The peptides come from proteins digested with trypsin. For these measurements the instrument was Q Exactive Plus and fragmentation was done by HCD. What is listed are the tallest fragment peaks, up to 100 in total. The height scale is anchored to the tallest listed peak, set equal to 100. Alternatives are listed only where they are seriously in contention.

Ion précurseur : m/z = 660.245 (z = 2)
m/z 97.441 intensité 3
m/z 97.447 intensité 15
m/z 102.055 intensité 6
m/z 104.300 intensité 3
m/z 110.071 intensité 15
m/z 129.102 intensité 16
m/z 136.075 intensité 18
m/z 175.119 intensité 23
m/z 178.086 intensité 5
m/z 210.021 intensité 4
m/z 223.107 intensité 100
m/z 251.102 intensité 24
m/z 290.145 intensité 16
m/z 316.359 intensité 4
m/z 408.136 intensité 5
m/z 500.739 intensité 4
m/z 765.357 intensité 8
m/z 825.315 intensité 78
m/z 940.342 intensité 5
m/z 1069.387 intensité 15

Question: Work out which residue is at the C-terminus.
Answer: Arginine, R.

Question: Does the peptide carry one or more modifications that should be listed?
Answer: Yes. The peptide carries the following: carbamidomethylation on C7.

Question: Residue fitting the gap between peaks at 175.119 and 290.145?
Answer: The spacing comes out at 115.026. That corresponds to aspartate (D), residue mass 115.027.

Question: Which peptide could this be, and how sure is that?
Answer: SYEDPYC[Carbamidomethyl]DDR (0.99)

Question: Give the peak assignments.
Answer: immonium E 102.055, immonium Y 136.075, y1 175.119, a2 223.107, b2 251.102, y2 290.145, int. YED 408.136, y6 825.315, y7 940.342, y8 1069.387